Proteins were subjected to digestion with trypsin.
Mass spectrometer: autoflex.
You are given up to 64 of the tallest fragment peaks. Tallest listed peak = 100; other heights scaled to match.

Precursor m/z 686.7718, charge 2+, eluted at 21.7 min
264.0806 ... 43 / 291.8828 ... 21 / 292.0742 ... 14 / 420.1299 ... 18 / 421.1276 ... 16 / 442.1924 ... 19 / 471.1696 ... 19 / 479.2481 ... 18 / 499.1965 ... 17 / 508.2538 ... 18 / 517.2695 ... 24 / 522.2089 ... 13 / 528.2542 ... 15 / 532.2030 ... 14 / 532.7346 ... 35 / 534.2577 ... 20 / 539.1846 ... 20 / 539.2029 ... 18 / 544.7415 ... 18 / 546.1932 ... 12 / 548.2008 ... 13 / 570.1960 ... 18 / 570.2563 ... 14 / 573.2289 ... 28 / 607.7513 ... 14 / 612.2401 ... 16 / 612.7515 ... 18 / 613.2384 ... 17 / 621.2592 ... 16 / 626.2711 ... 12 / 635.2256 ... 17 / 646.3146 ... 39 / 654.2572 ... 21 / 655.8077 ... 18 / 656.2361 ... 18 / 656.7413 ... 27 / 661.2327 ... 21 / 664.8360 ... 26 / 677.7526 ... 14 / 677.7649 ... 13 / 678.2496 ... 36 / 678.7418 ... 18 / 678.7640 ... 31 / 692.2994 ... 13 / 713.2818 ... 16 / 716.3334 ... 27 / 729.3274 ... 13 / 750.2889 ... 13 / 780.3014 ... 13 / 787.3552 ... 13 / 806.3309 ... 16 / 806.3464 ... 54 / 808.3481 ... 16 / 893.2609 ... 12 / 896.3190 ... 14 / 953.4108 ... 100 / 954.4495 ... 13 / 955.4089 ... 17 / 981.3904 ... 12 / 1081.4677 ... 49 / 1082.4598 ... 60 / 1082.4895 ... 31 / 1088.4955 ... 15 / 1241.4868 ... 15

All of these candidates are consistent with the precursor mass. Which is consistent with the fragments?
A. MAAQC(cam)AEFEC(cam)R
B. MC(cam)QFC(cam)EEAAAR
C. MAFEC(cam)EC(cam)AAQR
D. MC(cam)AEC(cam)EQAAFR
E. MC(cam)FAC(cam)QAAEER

The answer is B.

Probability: 99%
Interpreted peaks: 953.4108: y8, 806.3464: y7, 1081.4677: y9, 264.0806: a2, 646.3146: y6, 678.2496: prec-NH3++, 532.7346: y9-NH3++, 517.2695: y5, 420.1299: b3, 612.7515: y10-NH3++, 621.2592: y10++, 612.2401: y10-H2O++, 1241.4868: y10, 292.0742: b2, 677.7649: prec-H2O++